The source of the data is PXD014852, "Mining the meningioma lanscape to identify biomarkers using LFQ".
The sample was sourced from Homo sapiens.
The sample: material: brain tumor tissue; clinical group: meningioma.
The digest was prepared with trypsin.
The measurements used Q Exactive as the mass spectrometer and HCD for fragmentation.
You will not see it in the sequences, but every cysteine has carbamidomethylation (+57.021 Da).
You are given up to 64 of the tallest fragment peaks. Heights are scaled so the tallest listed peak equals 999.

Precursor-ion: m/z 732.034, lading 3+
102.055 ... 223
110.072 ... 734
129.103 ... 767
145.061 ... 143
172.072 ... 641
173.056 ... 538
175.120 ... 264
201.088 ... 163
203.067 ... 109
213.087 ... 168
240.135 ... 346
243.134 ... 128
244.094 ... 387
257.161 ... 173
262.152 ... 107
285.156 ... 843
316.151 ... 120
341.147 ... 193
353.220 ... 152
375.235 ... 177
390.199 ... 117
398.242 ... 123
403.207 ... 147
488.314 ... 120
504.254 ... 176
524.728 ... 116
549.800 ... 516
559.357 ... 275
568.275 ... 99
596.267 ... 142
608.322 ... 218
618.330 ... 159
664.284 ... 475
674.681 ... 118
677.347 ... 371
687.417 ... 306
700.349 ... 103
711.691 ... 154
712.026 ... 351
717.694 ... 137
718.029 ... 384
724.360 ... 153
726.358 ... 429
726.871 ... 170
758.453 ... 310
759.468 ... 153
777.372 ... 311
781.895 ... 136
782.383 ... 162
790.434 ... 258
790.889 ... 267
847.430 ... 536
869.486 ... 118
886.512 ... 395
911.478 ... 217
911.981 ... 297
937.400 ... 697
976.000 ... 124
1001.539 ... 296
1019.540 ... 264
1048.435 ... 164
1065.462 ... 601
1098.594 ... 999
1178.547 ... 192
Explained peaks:
175.120 → y1+ +R
262.152 → y2+ +S
375.235 → y3+ +L
559.357 → y5+ +AI
687.417 → y6+ +Q
758.453 → y7+ +A
886.512 → y8+ +Q
1001.539 → y9+ +D
1098.594 → y10+ +P
549.800 → y10++
618.330 → y11++ +H
790.889 → y14++ +ESE
847.430 → y15++ +L
911.478 → y16++ +K
976.000 → y17++ +E
674.681 → y18+++ +A
173.056 → b1+ +[+43.0058]-E
244.094 → b2+ +A
869.486 → y8-NH3+
782.383 → y14-NH3++
145.061 → a1+
201.088 → internal-AE
213.087 → internal-PD
243.134 → internal-LE
341.147 → internal-PDQ
102.055 → imm(E)
110.072 → imm(H)
911.981 → y16++ M+1
Likeliest peptide: [+43.0058]-EAEKLESEHPDQAQAILSR
Confidence: strong, 90%
Lower-ranked matches: none found
Mods: carbamylation on the N-terminus
Elemental formula: C91H148N28O35
Calculated monoisotopic mass: 2193.0662 Da
Bond coverage: 15 of 18
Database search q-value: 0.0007